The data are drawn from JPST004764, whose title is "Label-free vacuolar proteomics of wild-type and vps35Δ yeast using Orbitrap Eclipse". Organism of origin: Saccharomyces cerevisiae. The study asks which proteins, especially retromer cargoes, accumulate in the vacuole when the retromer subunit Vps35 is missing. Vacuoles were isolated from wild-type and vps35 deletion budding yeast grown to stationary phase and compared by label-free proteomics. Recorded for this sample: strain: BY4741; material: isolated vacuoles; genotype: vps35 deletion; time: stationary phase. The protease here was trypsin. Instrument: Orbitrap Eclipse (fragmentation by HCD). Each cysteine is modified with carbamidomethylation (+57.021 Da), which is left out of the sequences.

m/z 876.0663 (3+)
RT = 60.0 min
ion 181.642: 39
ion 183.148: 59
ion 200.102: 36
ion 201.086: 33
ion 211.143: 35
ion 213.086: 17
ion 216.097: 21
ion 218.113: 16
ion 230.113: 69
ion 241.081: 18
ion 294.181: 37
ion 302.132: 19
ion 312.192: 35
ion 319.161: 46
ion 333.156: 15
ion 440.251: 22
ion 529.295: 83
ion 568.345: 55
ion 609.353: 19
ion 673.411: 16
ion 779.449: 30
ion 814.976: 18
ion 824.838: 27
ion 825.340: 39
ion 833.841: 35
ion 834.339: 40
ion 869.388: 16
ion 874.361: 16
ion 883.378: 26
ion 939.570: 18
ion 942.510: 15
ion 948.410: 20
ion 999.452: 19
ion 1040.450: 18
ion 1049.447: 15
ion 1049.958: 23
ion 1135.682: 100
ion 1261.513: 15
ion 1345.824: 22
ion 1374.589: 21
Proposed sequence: QSYFSNEEGHVLCDVFGQPITQA (prob. 90%)
Calculated mass: 2625.1806 Da
Precursor mass error: -1.3 ppm
Backbone bonds with an ion: 6 of 22
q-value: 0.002
Taxon: Saccharomyces cerevisiae
Neutral mass: 2625.177 Da
Cleavage: one end was not made by the enzyme
Identified fragments: y5 at 529.295, y3 at 319.161, b14 2+ iso1 at 834.339, b14-H2O 2+ iso1 at 825.340, internal PIT-H2O at 294.181, y2-H2O at 200.102, b14 2+ at 833.841, internal PIT at 312.192, y2-NH3 at 201.086, b14-H2O 2+ at 824.838, b15 2+ at 883.378, internal QPIT at 440.251, b12-NH3 at 1374.589, b2 at 216.097, y3-NH3 at 302.132, b18-H2O 2+ at 1040.450, y2 at 218.113, b15-H2O 2+ at 874.361, b18 2+ at 1049.447, internal FGQ at 333.156, b11-NH3 at 1261.513